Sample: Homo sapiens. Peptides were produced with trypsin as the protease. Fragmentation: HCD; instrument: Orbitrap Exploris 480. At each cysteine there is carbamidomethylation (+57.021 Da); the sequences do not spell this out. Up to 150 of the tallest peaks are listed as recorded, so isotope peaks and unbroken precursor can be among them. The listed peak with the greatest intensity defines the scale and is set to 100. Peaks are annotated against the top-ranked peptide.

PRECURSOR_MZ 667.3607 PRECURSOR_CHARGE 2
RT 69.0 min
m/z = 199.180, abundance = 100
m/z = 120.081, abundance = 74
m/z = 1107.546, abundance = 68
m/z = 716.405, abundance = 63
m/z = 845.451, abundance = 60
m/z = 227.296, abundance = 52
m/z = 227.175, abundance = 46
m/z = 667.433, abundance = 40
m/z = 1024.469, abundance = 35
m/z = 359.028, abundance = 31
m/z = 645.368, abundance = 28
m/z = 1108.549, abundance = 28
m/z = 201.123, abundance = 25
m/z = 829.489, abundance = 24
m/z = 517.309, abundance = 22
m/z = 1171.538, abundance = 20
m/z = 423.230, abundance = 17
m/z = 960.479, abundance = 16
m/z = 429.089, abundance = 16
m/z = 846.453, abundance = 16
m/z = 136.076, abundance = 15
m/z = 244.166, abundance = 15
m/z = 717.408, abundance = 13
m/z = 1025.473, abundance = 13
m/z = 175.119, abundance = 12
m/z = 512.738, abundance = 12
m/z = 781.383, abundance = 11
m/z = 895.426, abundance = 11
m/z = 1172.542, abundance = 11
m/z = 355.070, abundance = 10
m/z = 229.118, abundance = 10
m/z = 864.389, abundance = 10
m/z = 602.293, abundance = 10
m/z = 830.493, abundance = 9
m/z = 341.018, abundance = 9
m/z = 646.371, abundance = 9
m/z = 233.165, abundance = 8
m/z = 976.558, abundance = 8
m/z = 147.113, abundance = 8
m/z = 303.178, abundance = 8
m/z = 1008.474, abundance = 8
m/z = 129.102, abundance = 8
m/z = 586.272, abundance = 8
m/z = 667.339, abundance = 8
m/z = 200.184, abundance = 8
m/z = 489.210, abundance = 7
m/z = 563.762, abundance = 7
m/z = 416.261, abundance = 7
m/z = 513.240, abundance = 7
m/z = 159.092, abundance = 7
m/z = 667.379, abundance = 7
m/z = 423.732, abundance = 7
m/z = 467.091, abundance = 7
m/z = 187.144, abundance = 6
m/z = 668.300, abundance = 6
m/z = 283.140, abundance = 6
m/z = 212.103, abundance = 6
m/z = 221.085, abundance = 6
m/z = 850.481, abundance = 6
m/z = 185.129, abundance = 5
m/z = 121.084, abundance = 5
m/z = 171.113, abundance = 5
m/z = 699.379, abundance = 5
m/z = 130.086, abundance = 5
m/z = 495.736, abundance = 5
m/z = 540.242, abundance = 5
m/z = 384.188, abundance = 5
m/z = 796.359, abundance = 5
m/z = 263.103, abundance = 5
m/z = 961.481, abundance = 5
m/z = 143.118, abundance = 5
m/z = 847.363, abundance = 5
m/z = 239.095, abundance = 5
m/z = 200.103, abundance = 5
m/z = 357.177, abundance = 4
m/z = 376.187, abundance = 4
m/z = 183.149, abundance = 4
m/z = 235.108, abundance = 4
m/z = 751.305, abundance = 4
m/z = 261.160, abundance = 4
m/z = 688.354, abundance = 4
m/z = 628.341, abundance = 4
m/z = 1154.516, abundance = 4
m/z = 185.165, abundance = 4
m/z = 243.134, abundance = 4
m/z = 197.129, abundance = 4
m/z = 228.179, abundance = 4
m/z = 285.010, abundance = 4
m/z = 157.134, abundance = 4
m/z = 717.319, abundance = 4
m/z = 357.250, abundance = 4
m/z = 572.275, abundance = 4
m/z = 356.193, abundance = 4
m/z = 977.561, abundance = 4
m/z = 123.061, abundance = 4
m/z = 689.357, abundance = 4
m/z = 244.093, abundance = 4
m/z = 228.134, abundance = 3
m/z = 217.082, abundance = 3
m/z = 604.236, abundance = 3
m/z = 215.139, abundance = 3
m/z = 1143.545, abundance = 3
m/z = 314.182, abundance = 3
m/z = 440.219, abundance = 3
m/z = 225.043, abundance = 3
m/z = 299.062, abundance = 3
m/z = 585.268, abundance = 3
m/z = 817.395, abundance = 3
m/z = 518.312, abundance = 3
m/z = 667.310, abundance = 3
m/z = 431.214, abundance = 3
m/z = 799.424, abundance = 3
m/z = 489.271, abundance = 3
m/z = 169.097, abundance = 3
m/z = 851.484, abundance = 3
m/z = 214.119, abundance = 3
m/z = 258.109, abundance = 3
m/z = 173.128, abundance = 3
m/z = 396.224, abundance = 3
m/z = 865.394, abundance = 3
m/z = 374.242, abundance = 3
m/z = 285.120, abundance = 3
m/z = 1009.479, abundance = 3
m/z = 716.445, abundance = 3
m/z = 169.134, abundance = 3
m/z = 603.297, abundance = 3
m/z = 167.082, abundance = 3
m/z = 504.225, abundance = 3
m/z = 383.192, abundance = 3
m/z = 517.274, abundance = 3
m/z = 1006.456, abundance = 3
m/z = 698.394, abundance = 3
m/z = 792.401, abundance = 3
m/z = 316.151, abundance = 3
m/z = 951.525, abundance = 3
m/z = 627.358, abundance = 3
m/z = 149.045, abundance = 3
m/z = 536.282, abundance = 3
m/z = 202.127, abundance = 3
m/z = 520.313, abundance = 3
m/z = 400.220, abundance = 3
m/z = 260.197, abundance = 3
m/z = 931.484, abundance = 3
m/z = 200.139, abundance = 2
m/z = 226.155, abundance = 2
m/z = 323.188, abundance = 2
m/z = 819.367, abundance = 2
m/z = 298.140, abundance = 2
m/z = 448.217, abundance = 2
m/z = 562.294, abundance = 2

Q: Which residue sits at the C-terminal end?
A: Lysine, K.

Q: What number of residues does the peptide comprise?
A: Length: 11 residues.

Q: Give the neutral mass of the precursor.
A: Neutral mass: 1332.707 Da; formula: (m/z − 1.00728) × 2.

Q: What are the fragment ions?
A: 147.113 (y1+) | 244.166 (y2+) | 357.250 (y3+) | 520.313 (y4+) | 845.451 (y7+) | 423.230 (y7++) | 960.479 (y8+) | 1107.546 (y9+) | 227.175 (b2+) | 374.242 (b3+) | 489.271 (b4+) | 129.102 (y1-H2O+) | 130.086 (y1-NH3+) | 226.155 (y2-H2O+) | 199.180 (a2+) | 376.187 (int. IFD) | 489.210 (int. PNNY) | 602.293 (int. PNNYL) | 120.081 (immonium F) | 136.076 (immonium Y) | 121.084 (immonium F isotope) | 200.184 (a2+ isotope) | 228.179 (b2+ isotope) | 423.732 (y7++ isotope) | 603.297 (int. PNNYL isotope) | 846.453 (y7+ isotope) | 961.481 (y8+ isotope) | 1108.549 (y9+ isotope)

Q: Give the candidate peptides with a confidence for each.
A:
1. LIFDPNNYLPK (prob. 99%)